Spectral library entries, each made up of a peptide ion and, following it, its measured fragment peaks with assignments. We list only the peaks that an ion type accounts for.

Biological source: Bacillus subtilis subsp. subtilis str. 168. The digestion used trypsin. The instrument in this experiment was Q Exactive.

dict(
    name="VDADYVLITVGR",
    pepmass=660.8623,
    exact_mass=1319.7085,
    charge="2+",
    m_z=[136.076,159.076,175.119,187.072,187.109,215.102,232.140,263.140,286.139,302.100,331.208,350.134,401.168,432.257,449.202,465.162,545.342,658.429,757.497,920.555,1035.582,1106.615,1221.645],
    ab=[598,98,205,132,289,642,184,125,76,212,127,141,151,502,82,141,425,1000,717,310,147,240,175],
    label=["imm(Y)","int(DA-CO)","y1","int(DA)","a2","b2","y2","int(YV)","b3","int(DAD)","y3","int(ADY)","b4","y4","int(ADYV)","int(DADY)","y5","y6","y7","y8","y9","y10","y11"]
)
How sure: 99%